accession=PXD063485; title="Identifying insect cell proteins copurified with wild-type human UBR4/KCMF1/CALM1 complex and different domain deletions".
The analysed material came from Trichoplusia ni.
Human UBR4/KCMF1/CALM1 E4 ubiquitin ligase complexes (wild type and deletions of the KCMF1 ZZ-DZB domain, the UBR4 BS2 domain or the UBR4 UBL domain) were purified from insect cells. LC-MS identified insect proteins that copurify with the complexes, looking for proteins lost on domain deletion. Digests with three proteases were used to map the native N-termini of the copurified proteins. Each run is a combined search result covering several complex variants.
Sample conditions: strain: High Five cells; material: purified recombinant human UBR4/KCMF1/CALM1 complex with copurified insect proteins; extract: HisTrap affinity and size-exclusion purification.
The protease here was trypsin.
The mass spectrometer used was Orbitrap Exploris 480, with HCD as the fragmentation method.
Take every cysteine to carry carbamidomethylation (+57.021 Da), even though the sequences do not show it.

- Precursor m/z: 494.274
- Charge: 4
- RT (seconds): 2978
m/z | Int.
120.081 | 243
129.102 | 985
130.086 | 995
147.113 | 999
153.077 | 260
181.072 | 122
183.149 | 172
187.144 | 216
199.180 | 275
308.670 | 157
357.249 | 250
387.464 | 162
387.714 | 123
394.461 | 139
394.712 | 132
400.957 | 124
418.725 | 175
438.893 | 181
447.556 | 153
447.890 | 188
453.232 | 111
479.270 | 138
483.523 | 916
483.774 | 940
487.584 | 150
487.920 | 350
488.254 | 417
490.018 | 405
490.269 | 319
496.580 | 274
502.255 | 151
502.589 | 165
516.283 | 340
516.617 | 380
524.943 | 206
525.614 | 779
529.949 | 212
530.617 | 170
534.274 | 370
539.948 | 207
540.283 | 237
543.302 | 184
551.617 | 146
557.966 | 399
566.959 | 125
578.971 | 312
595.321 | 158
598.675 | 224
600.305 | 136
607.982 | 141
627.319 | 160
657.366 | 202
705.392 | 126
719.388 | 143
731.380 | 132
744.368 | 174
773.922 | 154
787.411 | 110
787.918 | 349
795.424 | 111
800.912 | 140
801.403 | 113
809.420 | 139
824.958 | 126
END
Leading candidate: no confident match